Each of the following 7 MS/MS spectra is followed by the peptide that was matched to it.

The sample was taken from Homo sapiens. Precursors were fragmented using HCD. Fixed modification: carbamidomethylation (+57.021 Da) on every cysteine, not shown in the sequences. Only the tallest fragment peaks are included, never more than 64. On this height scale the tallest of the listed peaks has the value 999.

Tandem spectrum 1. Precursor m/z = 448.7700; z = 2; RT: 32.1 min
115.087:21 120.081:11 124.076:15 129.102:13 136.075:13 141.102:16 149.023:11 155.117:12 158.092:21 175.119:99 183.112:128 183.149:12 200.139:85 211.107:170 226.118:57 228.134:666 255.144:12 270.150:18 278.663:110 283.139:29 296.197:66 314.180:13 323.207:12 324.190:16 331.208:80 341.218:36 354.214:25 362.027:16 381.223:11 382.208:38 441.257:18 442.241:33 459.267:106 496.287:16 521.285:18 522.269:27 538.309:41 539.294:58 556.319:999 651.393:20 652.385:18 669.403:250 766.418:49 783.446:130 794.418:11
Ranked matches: {"INLPQGVR": "99%"}
Peak identities:
556.319: y5
228.134: b2
669.403: y6
211.107: b2-NH3
783.446: y7
278.663: y5++
459.267: y4
175.119: y1
200.139: a2
331.208: y3
539.294: y5-NH3
226.118: int(PQ)
766.418: y7-NH3
382.208: int(PQGV)
341.218: b3
442.241: y4-NH3
283.139: int(PQG)
158.092: y1-NH3
270.150: y5-NH3++
441.257: y4-H2O
324.190: b3-NH3
314.180: y3-NH3
323.207: b3-H2O

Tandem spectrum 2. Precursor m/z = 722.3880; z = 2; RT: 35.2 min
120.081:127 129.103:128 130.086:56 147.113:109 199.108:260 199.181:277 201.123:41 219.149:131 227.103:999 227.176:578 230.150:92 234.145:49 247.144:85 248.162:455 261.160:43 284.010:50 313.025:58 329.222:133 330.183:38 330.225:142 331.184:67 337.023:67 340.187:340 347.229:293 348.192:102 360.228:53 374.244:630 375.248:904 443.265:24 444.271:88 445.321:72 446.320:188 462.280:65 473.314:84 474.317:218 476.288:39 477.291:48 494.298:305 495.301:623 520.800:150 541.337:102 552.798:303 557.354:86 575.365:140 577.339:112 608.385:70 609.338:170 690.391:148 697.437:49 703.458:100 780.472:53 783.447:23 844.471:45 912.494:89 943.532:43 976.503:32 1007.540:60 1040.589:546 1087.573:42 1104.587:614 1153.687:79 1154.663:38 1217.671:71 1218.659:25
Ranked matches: {"PELPYM[+15.9949]RPPLSK": "99%"}
Peak identities:
227.103: b2
1104.587: y9
1040.589: y9-CH4SO
340.187: b3
552.798: y9++
347.229: y3
199.108: a2
609.338: y10++
520.800: y9-CH4SO++
690.391: precursor-CH4SO++
329.222: y3-H2O
129.103: y1-H2O
577.339: y10-CH4SO++
147.113: y1
541.337: y5
1217.671: y10
1007.540: y8
130.086: y1-NH3
780.472: y7-CH4SO
697.437: y6
234.145: y2
844.471: y7
943.532: y8-CH4SO

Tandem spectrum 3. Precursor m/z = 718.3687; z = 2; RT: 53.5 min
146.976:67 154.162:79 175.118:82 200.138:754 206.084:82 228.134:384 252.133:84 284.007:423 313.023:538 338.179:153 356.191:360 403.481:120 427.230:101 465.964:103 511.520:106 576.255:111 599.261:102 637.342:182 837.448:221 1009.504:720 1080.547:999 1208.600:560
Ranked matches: {"NLQAGDSIWIYR": "99%"}
Peak identities:
1080.547: y9
200.138: a2
1009.504: y8
1208.600: y10
228.134: b2
356.191: b3
837.448: y6
637.342: y4
338.179: y2
427.230: b4
175.118: y1

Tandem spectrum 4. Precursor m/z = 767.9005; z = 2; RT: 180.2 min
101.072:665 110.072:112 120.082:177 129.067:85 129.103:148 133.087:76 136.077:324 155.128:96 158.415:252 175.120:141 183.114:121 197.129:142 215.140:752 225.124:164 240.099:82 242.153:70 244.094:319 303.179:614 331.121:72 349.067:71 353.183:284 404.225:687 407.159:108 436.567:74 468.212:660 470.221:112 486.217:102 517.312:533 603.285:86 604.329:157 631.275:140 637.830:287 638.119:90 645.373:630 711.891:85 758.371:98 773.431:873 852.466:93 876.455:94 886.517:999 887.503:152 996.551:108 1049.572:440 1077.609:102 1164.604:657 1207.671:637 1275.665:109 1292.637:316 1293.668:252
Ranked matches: {"EIQDYLQQLTGAR": "99%"}
Peak identities:
886.517: y8
773.431: y7
215.140: a2
404.225: y4
101.072: immonium Q
468.212: b4-H2O
1164.604: y10
645.373: y6
303.179: y3
517.312: y5
1049.572: y9
136.077: immonium Y
244.094: int(QD)
637.830: y11-H2O++
353.183: b3-H2O
225.124: b2-H2O
175.120: y1
631.275: b5-H2O
407.159: int(QDY)
486.217: b4
129.067: int(GA)
242.153: int(IQ)

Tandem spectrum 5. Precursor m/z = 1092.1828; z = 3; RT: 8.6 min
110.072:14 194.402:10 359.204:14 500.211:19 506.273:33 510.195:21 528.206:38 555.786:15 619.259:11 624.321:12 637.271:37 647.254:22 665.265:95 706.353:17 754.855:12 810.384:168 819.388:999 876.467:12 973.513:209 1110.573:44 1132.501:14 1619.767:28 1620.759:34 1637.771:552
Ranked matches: {"[+42.0106]-TESRGSESGIFTNTKESSSHHPGIAEFPSR": "90%"}
Peak identities:
819.388: b15++
1637.771: b15
973.513: y9
810.384: b15-H2O++
1110.573: y10
1620.759: b15-NH3
506.273: y4
1619.767: b15-H2O
706.353: y6
555.786: y10++
110.072: immonium H
359.204: y3
876.467: y8
624.321: y11++
754.855: y14++

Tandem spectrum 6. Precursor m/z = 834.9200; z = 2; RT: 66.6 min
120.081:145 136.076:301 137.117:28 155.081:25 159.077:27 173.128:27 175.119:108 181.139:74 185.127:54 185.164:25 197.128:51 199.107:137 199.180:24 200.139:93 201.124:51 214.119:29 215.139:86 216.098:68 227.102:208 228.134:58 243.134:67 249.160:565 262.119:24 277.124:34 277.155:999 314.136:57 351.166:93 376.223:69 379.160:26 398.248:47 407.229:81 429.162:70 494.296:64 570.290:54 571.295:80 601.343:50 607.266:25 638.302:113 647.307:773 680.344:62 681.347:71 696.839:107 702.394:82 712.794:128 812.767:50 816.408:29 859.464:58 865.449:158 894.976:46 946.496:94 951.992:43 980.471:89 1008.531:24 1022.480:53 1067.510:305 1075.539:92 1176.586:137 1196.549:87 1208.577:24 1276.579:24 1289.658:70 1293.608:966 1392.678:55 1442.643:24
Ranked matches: {"YLVPESDYTNNVVR": "99%"}
Peak identities:
277.155: b2
1293.608: y11
647.307: y11++
249.160: a2
1067.510: y9
136.076: immonium Y
227.102: int(PE)
865.449: y7
199.107: int(PE-CO)
638.302: y11-H2O++
175.119: y1
696.839: y12++
980.471: y8
1196.549: y10
702.394: y6
429.162: int(PESD)
376.223: b3
216.098: int(TN)
314.136: int(PES)
1392.678: y12
197.128: int(VP)
601.343: y5
214.119: int(NV)
379.160: int(YTN)
1276.579: y11-NH3

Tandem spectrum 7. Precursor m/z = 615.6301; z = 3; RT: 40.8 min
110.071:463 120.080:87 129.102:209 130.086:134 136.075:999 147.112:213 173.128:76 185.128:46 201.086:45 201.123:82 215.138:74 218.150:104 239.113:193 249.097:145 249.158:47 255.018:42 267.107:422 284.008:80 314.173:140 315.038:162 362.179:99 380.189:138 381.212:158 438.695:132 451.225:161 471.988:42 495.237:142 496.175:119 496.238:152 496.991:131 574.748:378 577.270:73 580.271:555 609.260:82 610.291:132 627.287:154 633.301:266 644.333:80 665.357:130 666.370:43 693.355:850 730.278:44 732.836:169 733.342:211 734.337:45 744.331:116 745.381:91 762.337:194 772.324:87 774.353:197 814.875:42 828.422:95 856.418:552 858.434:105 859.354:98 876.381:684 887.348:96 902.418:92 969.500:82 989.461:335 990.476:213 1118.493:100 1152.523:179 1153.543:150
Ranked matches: {"HELAELYINEHDYAK": "99%"}
Peak identities:
136.075: immonium Y
693.355: b6
876.381: y7
580.271: b5
856.418: b7
110.071: immonium H
267.107: b2
989.461: y8
633.301: y5
147.112: y1
733.342: y12++
129.102: y1-H2O
762.337: y6
239.113: a2
1152.523: y9
732.836: b12++
451.225: b4
381.212: y3
496.238: y4
249.097: b2-H2O
495.237: y8++
314.173: int(ELA)
380.189: b3
130.086: y1-NH3
438.695: y7++
665.357: a6
496.175: int(NEHD)
744.331: y6-H2O
218.150: y2
362.179: b3-H2O
859.354: y7-NH3
828.422: a7
969.500: b8
201.123: y2-NH3
185.128: int(LA)
201.086: int(AE)